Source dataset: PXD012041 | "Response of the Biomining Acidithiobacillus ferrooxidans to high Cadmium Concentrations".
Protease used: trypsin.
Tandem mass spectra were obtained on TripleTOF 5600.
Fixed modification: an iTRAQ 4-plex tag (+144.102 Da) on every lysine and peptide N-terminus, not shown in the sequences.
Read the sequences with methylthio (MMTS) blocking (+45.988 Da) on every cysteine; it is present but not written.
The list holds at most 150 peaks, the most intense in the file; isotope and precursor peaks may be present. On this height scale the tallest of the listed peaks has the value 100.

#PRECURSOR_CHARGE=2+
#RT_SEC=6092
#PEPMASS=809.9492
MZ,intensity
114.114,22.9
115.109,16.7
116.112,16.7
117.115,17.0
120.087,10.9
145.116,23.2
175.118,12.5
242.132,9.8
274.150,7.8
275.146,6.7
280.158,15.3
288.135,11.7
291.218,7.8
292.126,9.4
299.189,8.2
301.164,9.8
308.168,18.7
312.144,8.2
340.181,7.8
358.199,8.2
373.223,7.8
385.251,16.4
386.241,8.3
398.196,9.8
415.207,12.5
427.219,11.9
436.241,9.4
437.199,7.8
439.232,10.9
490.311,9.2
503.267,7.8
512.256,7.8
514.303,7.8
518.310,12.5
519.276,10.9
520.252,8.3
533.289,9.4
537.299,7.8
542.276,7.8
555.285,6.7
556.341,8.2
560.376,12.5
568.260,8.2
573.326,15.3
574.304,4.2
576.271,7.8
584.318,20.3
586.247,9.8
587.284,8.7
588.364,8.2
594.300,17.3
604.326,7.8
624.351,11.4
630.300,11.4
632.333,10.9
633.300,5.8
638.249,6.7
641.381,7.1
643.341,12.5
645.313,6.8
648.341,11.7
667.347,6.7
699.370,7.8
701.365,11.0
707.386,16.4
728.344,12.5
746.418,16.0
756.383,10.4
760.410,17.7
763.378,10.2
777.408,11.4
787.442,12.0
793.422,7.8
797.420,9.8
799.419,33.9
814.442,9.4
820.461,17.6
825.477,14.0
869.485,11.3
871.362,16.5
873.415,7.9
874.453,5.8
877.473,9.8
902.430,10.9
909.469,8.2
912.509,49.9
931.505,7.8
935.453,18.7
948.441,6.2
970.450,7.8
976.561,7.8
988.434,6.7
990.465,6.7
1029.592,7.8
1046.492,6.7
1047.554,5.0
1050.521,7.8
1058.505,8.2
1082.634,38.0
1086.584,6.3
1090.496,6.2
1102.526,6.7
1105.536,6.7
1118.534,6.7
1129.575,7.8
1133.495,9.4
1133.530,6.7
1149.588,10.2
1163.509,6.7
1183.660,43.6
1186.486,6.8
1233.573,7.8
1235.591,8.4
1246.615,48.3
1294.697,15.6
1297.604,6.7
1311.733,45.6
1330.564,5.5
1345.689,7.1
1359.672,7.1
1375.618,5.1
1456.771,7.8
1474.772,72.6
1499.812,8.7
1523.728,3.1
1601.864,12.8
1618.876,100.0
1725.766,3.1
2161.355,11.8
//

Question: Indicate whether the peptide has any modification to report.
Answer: No.

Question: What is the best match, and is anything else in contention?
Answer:
1) YQTGILGVEEIPR (prob. 99%)

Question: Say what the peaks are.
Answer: p = 1618.876 | y8 = 912.509 | y12 = 1311.733 | y11 = 1183.660 | y10 = 1082.634 | y7 = 799.419 | reporter = 114.114 | b1 = 308.168 | b6 = 820.461 | b4 = 594.300 | reporter = 117.115 | reporter = 115.109 | reporter = 116.112 | y3 = 385.251 | b5 = 707.386 | y12-NH3 = 1294.697 | y1 = 175.118 | y5 = 643.341 | b3-H2O = 519.276 | b7 = 877.473 | y10-NH3^2 = 533.289 | b3-NH3 = 520.252 | b8 = 976.561 | y4 = 514.303